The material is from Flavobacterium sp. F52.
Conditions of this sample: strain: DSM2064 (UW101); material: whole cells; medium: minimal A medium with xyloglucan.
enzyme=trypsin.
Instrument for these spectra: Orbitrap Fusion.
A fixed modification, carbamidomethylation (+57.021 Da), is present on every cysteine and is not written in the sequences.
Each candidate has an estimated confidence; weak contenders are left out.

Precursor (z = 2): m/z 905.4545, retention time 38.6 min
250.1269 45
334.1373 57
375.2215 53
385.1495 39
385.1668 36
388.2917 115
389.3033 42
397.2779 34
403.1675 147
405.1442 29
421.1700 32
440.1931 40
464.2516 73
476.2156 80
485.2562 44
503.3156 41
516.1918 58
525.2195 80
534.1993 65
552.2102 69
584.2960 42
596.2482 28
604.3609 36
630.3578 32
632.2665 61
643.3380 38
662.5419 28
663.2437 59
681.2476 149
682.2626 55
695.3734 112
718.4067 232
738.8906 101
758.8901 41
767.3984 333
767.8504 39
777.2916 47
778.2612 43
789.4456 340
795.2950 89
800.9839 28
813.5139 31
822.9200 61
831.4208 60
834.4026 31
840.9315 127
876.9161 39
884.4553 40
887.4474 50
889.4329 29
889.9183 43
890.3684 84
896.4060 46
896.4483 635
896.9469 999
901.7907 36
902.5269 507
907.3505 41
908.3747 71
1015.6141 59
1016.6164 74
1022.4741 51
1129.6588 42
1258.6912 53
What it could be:
  EFGSMENLLANTDKLK	very strong
Modified residues: none; Calculated monoisotopic mass: 1808.8978 Da; Precursor mass error: -1.9 ppm; Backbone bonds with an ion: 13 of 15; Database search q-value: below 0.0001
Peak identities:
334.1373,b3
388.2917,y3
403.1675,b4-H2O
405.1442,internal-GSME
421.1700,b4
503.3156,y4
534.1993,b5-H2O
552.2102,b5
604.3609,y5
663.2437,b6-H2O
681.2476,b6
695.3734,y12^2
718.4067,y6
738.8906,y13^2
758.8901,y14-NH3^2
767.3984,y14^2
777.2916,b7-H2O
778.2612,b7-NH3
789.4456,y7
795.2950,b7
840.9315,y15^2
890.3684,b8-H2O
896.4483,parent-H2O^2
896.9469,parent-NH3^2
902.5269,y8
908.3747,b8
1015.6141,y9
1016.6164,y9 13C
1129.6588,y10
1258.6912,y11